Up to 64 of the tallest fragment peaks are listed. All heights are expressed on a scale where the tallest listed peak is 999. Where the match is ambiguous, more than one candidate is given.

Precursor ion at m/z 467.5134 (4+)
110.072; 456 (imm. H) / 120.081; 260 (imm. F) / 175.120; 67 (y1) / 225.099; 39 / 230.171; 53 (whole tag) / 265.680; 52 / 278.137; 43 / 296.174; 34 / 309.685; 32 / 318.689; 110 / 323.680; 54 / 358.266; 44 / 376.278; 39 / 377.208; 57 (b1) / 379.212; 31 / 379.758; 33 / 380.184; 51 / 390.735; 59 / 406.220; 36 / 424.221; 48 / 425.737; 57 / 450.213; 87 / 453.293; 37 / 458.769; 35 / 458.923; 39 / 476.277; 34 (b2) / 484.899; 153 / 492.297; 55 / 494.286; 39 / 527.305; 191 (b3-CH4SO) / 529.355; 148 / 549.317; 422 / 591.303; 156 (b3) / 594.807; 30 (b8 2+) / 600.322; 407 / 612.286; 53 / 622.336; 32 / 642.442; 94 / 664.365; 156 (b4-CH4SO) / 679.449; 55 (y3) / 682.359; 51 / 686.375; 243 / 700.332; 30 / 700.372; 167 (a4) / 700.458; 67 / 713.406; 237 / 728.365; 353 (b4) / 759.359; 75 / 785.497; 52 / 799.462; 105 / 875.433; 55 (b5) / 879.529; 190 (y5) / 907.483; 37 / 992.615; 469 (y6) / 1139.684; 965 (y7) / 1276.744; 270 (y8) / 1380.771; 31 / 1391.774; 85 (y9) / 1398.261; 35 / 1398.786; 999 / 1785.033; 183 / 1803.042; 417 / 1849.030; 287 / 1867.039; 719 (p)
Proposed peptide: (+229.16)-M(+15.99)VN(+0.98)HFIAEFK(+229.16)R
Confidence in the match: 99%
Calculated mass: 1866.0228 Da
Precursor error: +0.9 ppm
Explained intensity: 48%
Cleavages seen: 8 of 10
From protein: Heat shock cognate 71 kDa protein (Hspa8, P63017)
Neutral mass: 1866.024 Da

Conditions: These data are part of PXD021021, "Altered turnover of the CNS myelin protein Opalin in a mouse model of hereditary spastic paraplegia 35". The biological material was derived from Mus musculus. Experimental condition: material: brain myelin; mixed conditions: wild type and FA2H knockout at 6, 13 and 17 months. Enzymatic digestion was performed using trypsin. For these measurements the instrument was LTQ Orbitrap Velos. Multiply charged fragments may be listed at their singly charged m/z, since the data were charge-deconvoluted.